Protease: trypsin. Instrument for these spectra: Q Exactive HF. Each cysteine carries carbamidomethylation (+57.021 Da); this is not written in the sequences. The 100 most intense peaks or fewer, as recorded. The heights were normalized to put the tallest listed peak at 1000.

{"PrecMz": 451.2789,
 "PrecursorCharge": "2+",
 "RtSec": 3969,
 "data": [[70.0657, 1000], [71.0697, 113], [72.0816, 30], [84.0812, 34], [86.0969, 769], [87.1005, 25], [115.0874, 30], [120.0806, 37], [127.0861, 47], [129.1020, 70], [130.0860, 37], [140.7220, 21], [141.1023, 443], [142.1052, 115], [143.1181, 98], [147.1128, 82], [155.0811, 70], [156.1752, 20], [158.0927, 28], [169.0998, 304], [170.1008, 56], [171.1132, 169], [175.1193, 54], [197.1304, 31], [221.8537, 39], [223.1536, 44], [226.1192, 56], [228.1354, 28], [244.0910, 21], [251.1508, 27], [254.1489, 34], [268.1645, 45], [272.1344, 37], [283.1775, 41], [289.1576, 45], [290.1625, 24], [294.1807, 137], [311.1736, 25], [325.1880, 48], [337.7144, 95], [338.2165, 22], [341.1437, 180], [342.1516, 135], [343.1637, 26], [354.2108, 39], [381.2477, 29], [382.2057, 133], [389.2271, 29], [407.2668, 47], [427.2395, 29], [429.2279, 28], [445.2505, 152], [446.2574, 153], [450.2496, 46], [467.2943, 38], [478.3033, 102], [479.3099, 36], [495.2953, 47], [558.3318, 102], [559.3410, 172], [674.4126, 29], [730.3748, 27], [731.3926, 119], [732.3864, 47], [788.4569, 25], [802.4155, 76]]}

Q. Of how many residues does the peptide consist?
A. 9 amino acid residues.

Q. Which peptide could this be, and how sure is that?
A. LGGPVAIFK [almost certain, 99%]

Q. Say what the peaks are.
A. 147.1128: y1, 294.1807: y2, 407.2668: y3, 478.3033: y4, 674.4126: y6, 337.7144: y6 2+, 788.4569: y8, 171.1132: b2, 228.1354: b3, 325.1880: b4, 495.2953: b6, 129.1020: y1-H2O, 130.0860: y1-NH3, 143.1181: a2, 127.0861: GP-CO internal, 155.0811: GP internal, 197.1304: PV internal, 254.1489: GPV internal, 268.1645: PVA internal, 311.1736: GGPV internal, 381.2477: PVAI internal, 70.0657: immonium P, 72.0816: immonium V, 84.0812: immonium K-NH3, 86.0969: immonium L/I, 120.0806: immonium F, 71.0697: immonium P 13C, 87.1005: immonium L/I 13C, 338.2165: y6 2+ 13C, 479.3099: y4 13C

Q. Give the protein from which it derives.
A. Putative zinc metalloprotease SP_0263 (SP_0263, Q97SR2, Streptococcus pneumoniae), residues 324 to 332.

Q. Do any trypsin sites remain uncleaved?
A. None were missed.

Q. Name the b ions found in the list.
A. b2, b3, b4 and b6.